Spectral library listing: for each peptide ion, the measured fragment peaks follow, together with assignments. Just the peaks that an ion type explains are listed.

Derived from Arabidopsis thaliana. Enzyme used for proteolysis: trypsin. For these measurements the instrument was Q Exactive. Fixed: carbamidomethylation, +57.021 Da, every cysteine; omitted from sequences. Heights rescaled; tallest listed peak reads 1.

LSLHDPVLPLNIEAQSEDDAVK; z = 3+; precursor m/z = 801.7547
{325.19, 0.26} (int PLN)
{438.27, 0.06} (int LPLN)
{486.78, 0.12} (b9^2)
{547.27, 0.07} (y5)
{566.30, 0.27} (b5)
{600.34, 0.09} (b11^2)
{663.34, 0.04} (b6)
{762.41, 0.45} (b7)
{847.51, 0.11} (a8)
{857.49, 0.05} (b8-H2O)
{873.39, 0.15} (y8-H2O)
{875.50, 1.00} (b8)
{891.41, 0.15} (y8)
{962.45, 0.59} (y9)
{1073.47, 0.16} (y10-H2O)
{1085.63, 0.21} (b10)
{1091.49, 0.81} (y10)
{1199.68, 0.40} (b11)
{1204.58, 0.19} (y11)
{1318.61, 0.24} (y12)
Estimated confidence: confident